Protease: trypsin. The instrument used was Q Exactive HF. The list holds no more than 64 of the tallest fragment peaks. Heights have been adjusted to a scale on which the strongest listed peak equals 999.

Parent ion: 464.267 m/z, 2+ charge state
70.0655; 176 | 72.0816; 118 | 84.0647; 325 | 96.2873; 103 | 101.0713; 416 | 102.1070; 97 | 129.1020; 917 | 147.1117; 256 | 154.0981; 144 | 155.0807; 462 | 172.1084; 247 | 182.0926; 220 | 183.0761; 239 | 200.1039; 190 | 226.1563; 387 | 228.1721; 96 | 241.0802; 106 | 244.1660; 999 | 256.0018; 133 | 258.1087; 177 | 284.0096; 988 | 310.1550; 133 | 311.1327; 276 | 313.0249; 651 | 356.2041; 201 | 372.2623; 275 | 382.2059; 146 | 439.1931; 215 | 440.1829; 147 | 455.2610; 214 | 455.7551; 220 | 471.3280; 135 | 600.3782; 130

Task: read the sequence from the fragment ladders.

Precursor m/z 464.267, charge 2+, neutral mass 926.519 Da.

y series, C-terminal end first, starting from the mass of water plus a proton (19.018):
y1 147.1117: +128.0939 = K
y2 244.1660: +97.0543 = P
y3 372.2623: +128.0963 = K
y4 471.3280: +99.0657 = V
y5 600.3782: +129.0502 = E
Difference between MH+ and the last y ion: 327.15 = a stretch of undetermined residues

These steps get as far as [gap 327.15]EVKPK, leaving the gaps open.

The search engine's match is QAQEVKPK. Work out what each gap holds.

327.15: QAQ, 327.154 by calculation
The peptide's calculated mass is 926.519 Da.

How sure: confident, 99%
Matched peaks: 244.17 y2+, 129.10 y1-H2O+, 101.07 a1+, 226.16 y2-H2O+, 311.13 b3-NH3+, 372.26 y3+, 147.11 y1+, 172.11 a2+, 183.08 b2-NH3+, 182.09 b2-H2O+, 455.76 p-NH3++, 439.19 b4-H2O+, 455.26 p-H2O++, 356.20 y6-NH3++, 200.10 b2+, 258.11 internal QE, 70.07 imm(P), 440.18 b4-NH3+, 382.21 b7-H2O++, 471.33 y4+, 310.16 b3-H2O+, 600.38 y5+, 72.08 imm(V), 228.17 internal VK